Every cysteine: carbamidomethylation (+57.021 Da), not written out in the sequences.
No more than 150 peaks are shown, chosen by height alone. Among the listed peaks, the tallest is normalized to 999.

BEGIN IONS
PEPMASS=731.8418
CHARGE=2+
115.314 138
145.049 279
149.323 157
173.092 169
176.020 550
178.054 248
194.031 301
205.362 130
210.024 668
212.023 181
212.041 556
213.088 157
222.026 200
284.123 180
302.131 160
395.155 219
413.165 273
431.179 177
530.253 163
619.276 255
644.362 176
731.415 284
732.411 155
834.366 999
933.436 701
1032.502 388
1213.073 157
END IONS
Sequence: EATEVVSQENSGGR
Probability: 0.90
Mods: none
Calculated mass: 1461.6696 Da
Matched intensity: 41%
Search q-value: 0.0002
Residues the ladder does not order: E1-T3, S7-Q8, E9-R14
Explained peaks:
y6	619.276
y8	834.366
y9	933.436
y10	1032.502
b3	302.131
b4	431.179
b3-H2O	284.123
b4-H2O	413.165
a2	173.092

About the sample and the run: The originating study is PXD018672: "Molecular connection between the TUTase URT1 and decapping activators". Species: Arabidopsis thaliana. The protease here was trypsin.